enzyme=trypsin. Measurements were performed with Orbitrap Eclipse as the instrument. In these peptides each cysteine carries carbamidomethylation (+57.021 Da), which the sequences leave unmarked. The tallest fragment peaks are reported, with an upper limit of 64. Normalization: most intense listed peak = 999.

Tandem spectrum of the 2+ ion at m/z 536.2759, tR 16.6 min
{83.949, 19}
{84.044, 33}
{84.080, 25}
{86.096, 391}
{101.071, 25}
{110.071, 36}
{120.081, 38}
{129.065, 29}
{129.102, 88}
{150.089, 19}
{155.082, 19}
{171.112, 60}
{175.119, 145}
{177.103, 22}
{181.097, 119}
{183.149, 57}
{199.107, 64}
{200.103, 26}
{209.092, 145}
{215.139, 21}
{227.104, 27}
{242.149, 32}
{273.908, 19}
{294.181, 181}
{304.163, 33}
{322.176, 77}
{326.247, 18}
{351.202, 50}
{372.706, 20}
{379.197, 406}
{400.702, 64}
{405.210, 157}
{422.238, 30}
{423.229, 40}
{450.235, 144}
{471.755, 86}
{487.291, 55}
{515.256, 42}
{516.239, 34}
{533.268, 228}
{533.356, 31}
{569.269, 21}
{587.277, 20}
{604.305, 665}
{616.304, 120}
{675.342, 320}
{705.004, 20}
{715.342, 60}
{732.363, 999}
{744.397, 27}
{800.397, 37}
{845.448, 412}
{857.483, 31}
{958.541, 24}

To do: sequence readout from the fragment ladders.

Precursor at m/z 536.2759 and 2+, hence neutral mass 1070.537 Da.

y series, reading in from the C-terminus, initial value water plus a proton (19.018):
y1 175.119: +156.101 = R
y2 304.163: +129.044 = E
y3 405.210: +101.047 = T
y4 533.268: +128.058 = Q
y5 604.305: +71.037 = A
y6 675.342: +71.037 = A
y7 732.363: +57.021 = G
y8 845.448: +113.085 = L/I
Beyond the last y ion, up to the whole peptide (MH+): 226.10 = possibly E + P

That gives <226.10>LGAAQTER; these steps do not settle the rest. L = Leu or Ile.

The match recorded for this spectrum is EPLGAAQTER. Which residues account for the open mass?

- EP: calculated 226.095, observed 226.10
The peptide's calculated mass is 1070.536 Da.

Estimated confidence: confident, 99%
Ion assignments: 84.044: E-H2O immonium; 86.096: L/I immonium; 101.071: Q immonium; 129.065: int GA; 171.112: int LG; 175.119: y(1); 199.107: a(2); 200.103: int AQ; 209.092: b(2)-H2O; 227.104: b(2); 242.149: int LGA; 304.163: y(2); 322.176: b(3)-H2O; 379.197: b(4)-H2O; 405.210: y(3); 423.229: y(8)^2; 450.235: b(5)-H2O; 471.755: y(9)^2; 515.256: y(4)-H2O; 516.239: y(4)-NH3; 533.268: y(4); 587.277: y(5)-NH3; 604.305: y(5); 675.342: y(6); 715.342: y(7)-NH3; 732.363: y(7); 845.448: y(8)